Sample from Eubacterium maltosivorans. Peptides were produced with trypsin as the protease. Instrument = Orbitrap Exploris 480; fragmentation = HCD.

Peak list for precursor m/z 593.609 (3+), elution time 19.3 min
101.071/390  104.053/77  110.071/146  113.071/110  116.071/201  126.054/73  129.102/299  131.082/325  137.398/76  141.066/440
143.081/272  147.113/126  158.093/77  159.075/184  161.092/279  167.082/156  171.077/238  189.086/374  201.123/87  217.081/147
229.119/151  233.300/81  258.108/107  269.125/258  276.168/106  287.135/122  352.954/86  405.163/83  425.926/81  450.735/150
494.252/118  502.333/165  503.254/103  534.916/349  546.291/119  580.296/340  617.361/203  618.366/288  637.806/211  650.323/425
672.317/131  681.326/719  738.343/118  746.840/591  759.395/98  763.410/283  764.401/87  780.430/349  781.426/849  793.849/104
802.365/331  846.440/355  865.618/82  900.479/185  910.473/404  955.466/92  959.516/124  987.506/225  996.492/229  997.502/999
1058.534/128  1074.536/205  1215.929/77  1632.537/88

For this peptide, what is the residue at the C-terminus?
Lysine, K.

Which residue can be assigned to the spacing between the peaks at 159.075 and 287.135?
The gap comes to 128.060. The residue that fits is glutamine (Q), residue mass 128.059.

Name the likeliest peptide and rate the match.
#1 GTQMSDTASHLFNNGAK - near certain

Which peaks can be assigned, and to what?
ion	m/z
Q immonium	101.071
M immonium	104.053
H immonium	110.071
y1-H2O	129.102
a2	131.082
b2-H2O	141.066
y1	147.113
b2	159.075
y2-NH3	201.123
int DT	217.081
b3-H2O	269.125
b3	287.135
y8++	450.735
y9++	494.252
y5	503.254
y11++	580.296
y12++	637.806
y6	650.323
y13-H2O++	672.317
y13++	681.326
y14-NH3++	738.343
y14++	746.840
y7	763.410
y15-NH3++	802.365
y8	900.479
y9	987.506
y10	1058.534
Looks chimeric with: STSEYDLITR (2+), giving b2 189.086, y2 276.168, b4 405.163, y4 502.333, y5 617.361, y8 996.492